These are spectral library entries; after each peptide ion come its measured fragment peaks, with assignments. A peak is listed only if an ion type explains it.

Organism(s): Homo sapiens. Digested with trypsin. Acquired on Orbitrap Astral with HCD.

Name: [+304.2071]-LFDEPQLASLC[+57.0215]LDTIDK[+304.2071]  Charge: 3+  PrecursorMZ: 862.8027
```text
120.080 = 0.291 imm. F
201.124 = 0.166 internal SL
226.118 = 0.524 internal PQ
418.300 = 0.268 b(1)+
451.318 = 0.475 y(1)+
565.366 = 0.306 b(2)+
566.346 = 0.663 y(2)+
652.397 = 0.149 a(3)+
680.396 = 0.281 b(3)+
780.475 = 0.126 y(4)+
809.437 = 1.000 b(4)+
1034.555 = 0.360 b(6)+
1147.624 = 0.198 b(7)+
```
Confidence in the match: high